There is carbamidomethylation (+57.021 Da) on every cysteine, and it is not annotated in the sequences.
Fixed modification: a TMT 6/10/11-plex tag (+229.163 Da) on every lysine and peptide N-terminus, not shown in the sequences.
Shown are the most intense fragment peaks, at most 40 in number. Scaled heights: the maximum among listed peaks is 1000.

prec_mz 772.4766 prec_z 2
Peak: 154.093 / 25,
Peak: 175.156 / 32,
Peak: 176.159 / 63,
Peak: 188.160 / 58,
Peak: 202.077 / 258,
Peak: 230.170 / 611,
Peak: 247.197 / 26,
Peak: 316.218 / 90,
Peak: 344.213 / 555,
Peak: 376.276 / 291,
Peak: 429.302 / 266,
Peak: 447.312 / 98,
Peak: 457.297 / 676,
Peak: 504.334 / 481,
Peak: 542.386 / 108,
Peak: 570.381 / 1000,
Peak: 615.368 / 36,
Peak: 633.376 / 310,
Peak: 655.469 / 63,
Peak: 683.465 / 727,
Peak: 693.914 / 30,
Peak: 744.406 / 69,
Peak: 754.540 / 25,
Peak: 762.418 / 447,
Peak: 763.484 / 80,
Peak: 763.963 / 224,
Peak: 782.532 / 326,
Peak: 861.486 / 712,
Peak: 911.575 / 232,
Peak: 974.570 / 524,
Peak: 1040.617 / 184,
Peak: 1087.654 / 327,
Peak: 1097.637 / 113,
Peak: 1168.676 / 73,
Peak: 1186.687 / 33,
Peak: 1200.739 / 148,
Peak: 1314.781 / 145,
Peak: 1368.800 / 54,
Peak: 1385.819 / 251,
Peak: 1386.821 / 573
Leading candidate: NLLIVEEGAK (near certain)
Mods: only the fixed ones
Chemical formula: C64[13C]8H124N14[15N]2O20
Calculated monoisotopic mass: 1542.9387 Da
Precursor error: -0.0 ppm
Cleavages seen: 9 of 9
Residues whose order the peaks leave open: none
Matched peaks:
Peak: 154.093 / 25 "unknown",
Peak: 175.156 / 32 "unknown",
Peak: 176.159 / 63 "unknown",
Peak: 188.160 / 58 "unknown",
Peak: 202.077 / 258 "unknown",
Peak: 230.170 / 611 "intact tag",
Peak: 247.197 / 26 "unknown",
Peak: 316.218 / 90 "a1",
Peak: 344.213 / 555 "b1",
Peak: 376.276 / 291 "y1",
Peak: 429.302 / 266 "a2",
Peak: 447.312 / 98 "y2",
Peak: 457.297 / 676 "b2",
Peak: 504.334 / 481 "y3",
Peak: 542.386 / 108 "a3",
Peak: 570.381 / 1000 "b3",
Peak: 615.368 / 36 "y4-18",
Peak: 633.376 / 310 "y4",
Peak: 655.469 / 63 "a4",
Peak: 683.465 / 727 "b4",
Peak: 693.914 / 30 "unknown",
Peak: 744.406 / 69 "y5-18",
Peak: 754.540 / 25 "a5",
Peak: 762.418 / 447 "y5",
Peak: 763.484 / 80 "unknown",
Peak: 763.963 / 224 "parent-17^2+",
Peak: 782.532 / 326 "b5",
Peak: 861.486 / 712 "y6",
Peak: 911.575 / 232 "b6",
Peak: 974.570 / 524 "y7",
Peak: 1040.617 / 184 "b7",
Peak: 1087.654 / 327 "y8",
Peak: 1097.637 / 113 "b8",
Peak: 1168.676 / 73 "b9",
Peak: 1186.687 / 33 "unknown",
Peak: 1200.739 / 148 "y9",
Peak: 1314.781 / 145 "unknown",
Peak: 1368.800 / 54 "unknown",
Peak: 1385.819 / 251 "unknown",
Peak: 1386.821 / 573 "unknown"

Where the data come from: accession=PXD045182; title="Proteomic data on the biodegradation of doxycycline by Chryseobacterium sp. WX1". Origin (species): Chryseobacterium sp. P567. Sample conditions: strain: WX1; material: cells; time: 24 h; medium: doxycycline degradation medium. The digest was prepared with trypsin. The measurements used Orbitrap Exploris 480 as the mass spectrometer and HCD for fragmentation.